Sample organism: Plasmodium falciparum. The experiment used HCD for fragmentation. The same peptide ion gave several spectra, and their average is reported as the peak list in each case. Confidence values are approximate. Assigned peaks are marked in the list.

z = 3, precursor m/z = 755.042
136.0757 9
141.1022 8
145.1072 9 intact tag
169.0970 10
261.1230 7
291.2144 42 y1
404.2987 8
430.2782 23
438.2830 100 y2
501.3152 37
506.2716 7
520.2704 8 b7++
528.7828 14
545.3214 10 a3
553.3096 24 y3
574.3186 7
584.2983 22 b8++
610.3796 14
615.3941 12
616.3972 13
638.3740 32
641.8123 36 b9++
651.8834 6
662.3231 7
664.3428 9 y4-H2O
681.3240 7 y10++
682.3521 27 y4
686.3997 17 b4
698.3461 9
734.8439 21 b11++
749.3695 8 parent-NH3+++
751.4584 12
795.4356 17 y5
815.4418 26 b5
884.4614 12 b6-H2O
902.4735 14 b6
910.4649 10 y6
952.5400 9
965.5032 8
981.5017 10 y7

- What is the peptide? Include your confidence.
  (+144.10)-IEWLESHQDADIEDFK(+144.10) 0.99

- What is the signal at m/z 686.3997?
  For m/z 686.3997, the assignment is b4: the first 4 residues (IEWL), charge 1+.

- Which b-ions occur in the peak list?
  b4, b5, b6, b7, b8, b9 and b11.

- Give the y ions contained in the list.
  y1, y2, y3, y4, y5, y6, y7 and y10.